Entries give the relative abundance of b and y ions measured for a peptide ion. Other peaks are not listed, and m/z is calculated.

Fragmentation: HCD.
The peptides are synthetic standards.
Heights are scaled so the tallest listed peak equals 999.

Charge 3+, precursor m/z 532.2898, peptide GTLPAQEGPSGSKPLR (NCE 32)
m/z 159.076 intensité 50 b2
m/z 175.119 intensité 30 y1
m/z 272.160 intensité 10 b3
m/z 329.206 intensité 20 y6^2+
m/z 385.256 intensité 140 y3
m/z 421.248 intensité 40 y8^2+
m/z 449.759 intensité 170 y9^2+
m/z 513.351 intensité 20 y4
m/z 514.280 intensité 140 y10^2+
m/z 578.309 intensité 240 y11^2+
m/z 600.383 intensité 20 y5
m/z 613.828 intensité 400 y12^2+
m/z 654.333 intensité 40 b14^2+
m/z 657.404 intensité 60 y6
m/z 662.354 intensité 999 y13^2+
m/z 718.896 intensité 60 y14^2+
m/z 744.436 intensité 30 y7
m/z 841.489 intensité 110 y8
m/z 898.510 intensité 190 y9
m/z 1027.553 intensité 110 y10
m/z 1155.612 intensité 30 y11
m/z 1226.649 intensité 20 y12

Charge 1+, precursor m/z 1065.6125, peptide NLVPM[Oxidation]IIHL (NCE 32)
m/z 228.134 intensité 210 b2
m/z 269.161 intensité 629 y2
m/z 327.203 intensité 210 b3
m/z 382.245 intensité 270 y3
m/z 424.255 intensité 40 b4
m/z 495.329 intensité 90 y4
m/z 684.375 intensité 80 b6
m/z 739.417 intensité 999 y6
m/z 797.459 intensité 80 b7
m/z 838.486 intensité 40 y7
m/z 934.518 intensité 80 b8

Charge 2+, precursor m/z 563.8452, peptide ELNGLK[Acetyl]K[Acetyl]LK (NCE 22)
m/z 147.113 intensité 509 y1
m/z 243.134 intensité 280 b2
m/z 260.197 intensité 270 y2
m/z 357.177 intensité 60 b3
m/z 385.760 intensité 30 y6^2+
m/z 430.302 intensité 619 y3
m/z 442.782 intensité 849 y7^2+
m/z 527.282 intensité 50 b5
m/z 600.408 intensité 999 y4
m/z 713.492 intensité 200 y5
m/z 770.513 intensité 629 y6
m/z 867.493 intensité 100 b7
m/z 884.556 intensité 619 y7
m/z 980.578 intensité 430 b8

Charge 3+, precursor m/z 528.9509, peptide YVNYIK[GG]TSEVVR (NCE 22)
m/z 175.119 intensité 50 y1
m/z 263.139 intensité 420 b2
m/z 274.187 intensité 60 y2
m/z 295.169 intensité 30 y5^2+
m/z 345.693 intensité 30 y6^2+
m/z 373.256 intensité 130 y3
m/z 377.182 intensité 110 b3
m/z 448.237 intensité 30 b6^2+
m/z 466.762 intensité 270 y7^2+
m/z 498.761 intensité 20 b7^2+
m/z 502.298 intensité 220 y4
m/z 523.304 intensité 480 y8^2+
m/z 540.245 intensité 100 b4
m/z 589.330 intensité 300 y5
m/z 604.835 intensité 240 y9^2+
m/z 653.329 intensité 310 b5
m/z 661.857 intensité 999 y10^2+
m/z 690.378 intensité 440 y6
m/z 711.391 intensité 130 y11^2+
m/z 895.467 intensité 20 b6
m/z 932.516 intensité 150 y7
m/z 1045.600 intensité 40 y8

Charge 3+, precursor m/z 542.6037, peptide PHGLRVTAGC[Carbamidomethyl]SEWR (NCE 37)
m/z 175.119 intensité 200 y1
m/z 235.119 intensité 280 b2
m/z 281.166 intensité 10 b5^2+
m/z 361.198 intensité 400 y2
m/z 490.241 intensité 40 y3
m/z 577.273 intensité 110 y4
m/z 667.835 intensité 80 y11^2+
m/z 696.346 intensité 999 y12^2+
m/z 737.304 intensité 20 y5
m/z 764.875 intensité 420 y13^2+
m/z 794.325 intensité 140 y6
m/z 865.362 intensité 90 y7
m/z 966.410 intensité 100 y8
m/z 1065.478 intensité 80 y9

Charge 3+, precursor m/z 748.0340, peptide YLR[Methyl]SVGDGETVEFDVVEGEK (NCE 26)
m/z 147.113 intensité 50 y1
m/z 333.177 intensité 150 y3
m/z 431.725 intensité 20 b8^2+
m/z 447.271 intensité 20 b3
m/z 461.729 intensité 50 y8^2+
m/z 462.219 intensité 160 y4
m/z 496.246 intensité 120 b9^2+
m/z 546.770 intensité 350 b10^2+
m/z 561.288 intensité 190 y5
m/z 575.785 intensité 50 y10^2+
m/z 596.304 intensité 120 b11^2+
m/z 626.309 intensité 50 y11^2+
m/z 633.372 intensité 50 b5
m/z 660.356 intensité 130 y6
m/z 660.825 intensité 180 b12^2+
m/z 690.393 intensité 30 b6
m/z 775.383 intensité 380 y7
m/z 791.873 intensité 110 b14^2+
m/z 805.420 intensité 140 b7
m/z 841.407 intensité 20 b15^2+
m/z 862.442 intensité 70 b8
m/z 922.452 intensité 899 y8
m/z 991.484 intensité 370 b9
m/z 1048.495 intensité 20 b19^2+
m/z 1051.494 intensité 999 y9
m/z 1092.532 intensité 310 b10
m/z 1150.563 intensité 250 y10
m/z 1191.600 intensité 140 b11
m/z 1251.610 intensité 110 y11
m/z 1320.643 intensité 80 b12

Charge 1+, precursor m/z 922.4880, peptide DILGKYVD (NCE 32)
m/z 229.118 intensité 999 b2
m/z 233.113 intensité 20 y2
m/z 342.202 intensité 460 b3
m/z 396.177 intensité 50 y3
m/z 399.224 intensité 340 b4
m/z 524.271 intensité 220 y4
m/z 527.319 intensité 220 b5
m/z 581.293 intensité 250 y5
m/z 690.382 intensité 819 b6
m/z 694.377 intensité 100 y6
m/z 789.451 intensité 210 b7
m/z 807.461 intensité 10 y7

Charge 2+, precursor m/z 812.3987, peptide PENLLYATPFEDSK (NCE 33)
m/z 147.113 intensité 110 y1
m/z 227.103 intensité 420 b2
m/z 234.145 intensité 170 y2
m/z 341.146 intensité 869 b3
m/z 349.172 intensité 130 y3
m/z 454.230 intensité 549 b4
m/z 478.214 intensité 90 y4
m/z 567.314 intensité 160 b5
m/z 625.283 intensité 40 y5
m/z 722.336 intensité 999 y6
m/z 730.377 intensité 70 b6
m/z 801.414 intensité 30 b7
m/z 823.383 intensité 330 y7
m/z 894.420 intensité 370 y8
m/z 1057.484 intensité 639 y9
m/z 1170.568 intensité 320 y10
m/z 1283.652 intensité 70 y11
m/z 1397.695 intensité 90 y12
m/z 1526.737 intensité 50 y13

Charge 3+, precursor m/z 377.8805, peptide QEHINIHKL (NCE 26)
m/z 132.102 intensité 623 y1
m/z 199.132 intensité 104 y3^2+
m/z 255.674 intensité 156 y4^2+
m/z 260.197 intensité 779 y2
m/z 312.695 intensité 195 y5^2+
m/z 369.237 intensité 337 y6^2+
m/z 395.167 intensité 208 b3
m/z 397.256 intensité 999 y3
m/z 436.722 intensité 234 b7^2+
m/z 437.767 intensité 584 y7^2+
m/z 500.770 intensité 519 b8^2+
m/z 502.288 intensité 272 y8^2+
m/z 510.340 intensité 246 y4
m/z 622.294 intensité 130 b5
m/z 624.383 intensité 597 y5
m/z 737.467 intensité 169 y6

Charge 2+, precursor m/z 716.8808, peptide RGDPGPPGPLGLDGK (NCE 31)
m/z 147.113 intensité 80 y1
m/z 204.134 intensité 360 y2
m/z 214.130 intensité 20 b2
m/z 319.161 intensité 200 y3
m/z 329.157 intensité 999 b3
m/z 367.683 intensité 50 b8^2+
m/z 416.209 intensité 40 b9^2+
m/z 432.245 intensité 40 y4
m/z 472.751 intensité 30 b10^2+
m/z 483.231 intensité 120 b5
m/z 489.267 intensité 140 y5
m/z 501.262 intensité 40 b11^2+
m/z 557.804 intensité 20 b12^2+
m/z 580.284 intensité 60 b6
m/z 602.351 intensité 20 y6
m/z 677.337 intensité 20 b7
m/z 699.404 intensité 70 y7
m/z 734.358 intensité 160 b8
m/z 756.425 intensité 40 y8
m/z 853.478 intensité 60 y9
m/z 944.495 intensité 100 b10
m/z 950.531 intensité 120 y10
m/z 1001.516 intensité 110 b11
m/z 1007.552 intensité 30 y11
m/z 1104.605 intensité 450 y12
m/z 1114.600 intensité 100 b12
m/z 1229.627 intensité 230 b13
m/z 1286.649 intensité 50 b14

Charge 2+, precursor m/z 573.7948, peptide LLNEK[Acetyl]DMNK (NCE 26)
m/z 147.113 intensité 40 y1
m/z 227.175 intensité 310 b2
m/z 261.156 intensité 60 y2
m/z 341.218 intensité 60 b3
m/z 392.196 intensité 60 y3
m/z 403.689 intensité 10 y6^2+
m/z 460.711 intensité 170 y7^2+
m/z 470.261 intensité 20 b4
m/z 507.223 intensité 90 y4
m/z 517.253 intensité 130 y8^2+
m/z 640.366 intensité 20 b5
m/z 677.329 intensité 170 y5
m/z 755.393 intensité 20 b6
m/z 806.371 intensité 170 y6
m/z 886.434 intensité 10 b7
m/z 920.414 intensité 999 y7
m/z 1033.498 intensité 120 y8